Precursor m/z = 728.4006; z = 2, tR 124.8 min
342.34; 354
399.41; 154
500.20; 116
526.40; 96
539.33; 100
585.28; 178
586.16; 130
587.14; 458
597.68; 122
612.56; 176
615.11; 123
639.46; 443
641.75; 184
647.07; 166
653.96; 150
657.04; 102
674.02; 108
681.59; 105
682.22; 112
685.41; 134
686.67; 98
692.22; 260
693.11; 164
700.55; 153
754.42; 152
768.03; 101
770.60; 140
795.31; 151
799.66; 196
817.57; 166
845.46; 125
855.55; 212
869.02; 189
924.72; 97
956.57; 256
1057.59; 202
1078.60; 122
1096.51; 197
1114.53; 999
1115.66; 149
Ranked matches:
1) DAIVTTTDPSLPLL, probability 90%
Formula: C65H110N14O23; Theoretical neutral mass: 1454.7868 Da; Error: -0.1 ppm; Intensity explained: 44%; Backbone bonds with an ion: 6 of 13; Source protein: Probable sulfite reductase [NADPH] flavoprotein component (SPCC584.01c, Q09878); Location: 182-195; Residues whose order the peaks leave open: D1-V4, P9-L11, P12-L14
Ion assignments: 342.34 (y3 +PLL), 639.46 (y6 +PSL), 754.42 (y7 +D), 855.55 (y8 +T), 956.57 (y9 +T), 1057.59 (y10 +T), 399.41 (b4), 500.20 (b5 +T), 817.57 (b8 +TTD), 1114.53 (b11 +PSL), 1096.51 (b11-H2O), 1115.66 (b11+i)

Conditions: The analysed material came from Schizosaccharomyces pombe OY26. The sample: strain: oy26; material: whole cell lysate; extract: in-gel digest with AspN. The enzyme used for digestion was Asp-N. Which instrument and fragmentation? LTQ Orbitrap Elite and CID. Expect fragment mass errors of up to 0.5 m/z.